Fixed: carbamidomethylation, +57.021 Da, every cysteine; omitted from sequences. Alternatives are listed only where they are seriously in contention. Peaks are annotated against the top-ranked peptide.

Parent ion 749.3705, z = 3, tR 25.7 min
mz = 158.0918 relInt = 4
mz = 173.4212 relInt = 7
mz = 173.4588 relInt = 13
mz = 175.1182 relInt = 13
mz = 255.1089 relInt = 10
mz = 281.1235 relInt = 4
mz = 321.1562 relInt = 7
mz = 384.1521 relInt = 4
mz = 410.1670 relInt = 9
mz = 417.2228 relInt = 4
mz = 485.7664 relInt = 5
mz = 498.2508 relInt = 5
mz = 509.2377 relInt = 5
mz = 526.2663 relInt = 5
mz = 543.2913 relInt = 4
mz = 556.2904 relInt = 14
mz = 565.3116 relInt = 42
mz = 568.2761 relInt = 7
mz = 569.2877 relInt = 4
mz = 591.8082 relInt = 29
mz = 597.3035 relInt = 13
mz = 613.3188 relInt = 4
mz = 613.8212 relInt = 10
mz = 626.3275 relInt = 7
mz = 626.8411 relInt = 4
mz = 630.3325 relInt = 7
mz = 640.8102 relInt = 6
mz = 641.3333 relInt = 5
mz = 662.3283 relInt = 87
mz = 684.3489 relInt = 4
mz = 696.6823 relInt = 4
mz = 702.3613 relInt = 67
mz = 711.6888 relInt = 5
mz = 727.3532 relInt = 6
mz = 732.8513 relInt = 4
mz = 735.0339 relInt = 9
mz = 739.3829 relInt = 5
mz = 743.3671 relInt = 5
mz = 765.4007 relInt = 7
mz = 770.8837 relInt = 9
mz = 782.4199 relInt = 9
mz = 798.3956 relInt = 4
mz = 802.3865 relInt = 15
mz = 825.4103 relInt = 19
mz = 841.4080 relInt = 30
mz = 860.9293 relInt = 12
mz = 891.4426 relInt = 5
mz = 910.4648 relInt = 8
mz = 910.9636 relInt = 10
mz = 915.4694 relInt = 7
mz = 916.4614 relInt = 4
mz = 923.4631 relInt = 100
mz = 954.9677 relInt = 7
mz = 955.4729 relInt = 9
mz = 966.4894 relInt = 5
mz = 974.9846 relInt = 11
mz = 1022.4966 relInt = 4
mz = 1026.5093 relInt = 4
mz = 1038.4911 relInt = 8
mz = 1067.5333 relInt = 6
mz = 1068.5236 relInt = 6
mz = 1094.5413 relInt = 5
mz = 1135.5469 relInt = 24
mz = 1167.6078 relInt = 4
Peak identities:
  175.1182 y1 +R
  565.3116 y4 +VQY
  923.4631 y8
  1038.4911 y9 +N(+0.98)
  1135.5469 y10 +P
  568.2761 y10++
  955.4729 b8
  556.2904 b9++ +R
  662.3283 b11++ +PN(+0.98)
  841.4080 b15++
  954.9677 b17++ +VQ
  158.0918 y1-NH3
  321.1562 y2-NH3
  255.1089 b2-NH3
  384.1521 b3-NH3
  1094.5413 b9-NH3
  743.3671 p-H2O+++
Ranked matches:
- DREVTPAWRPN(+0.98)GSVDVQYR, 85%
- something unlisted, 15%
PTMs: deamidation on N11; Calculated monoisotopic mass: 2245.0876 Da; Intensity explained: 48%; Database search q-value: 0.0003; Organism: Fusobacterium nucleatum; Observed mass: 2245.090 Da; Order taken from the database: D1-W8, G12-D15, V16-Q17

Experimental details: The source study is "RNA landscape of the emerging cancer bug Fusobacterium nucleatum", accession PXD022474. The sample derives from Fusobacterium nucleatum subsp. nucleatum ATCC 23726. Conditions of this sample: strain: ATCC 23726. The proteins were cleaved with trypsin. MS/MS on Orbitrap Fusion, fragmentation by HCD.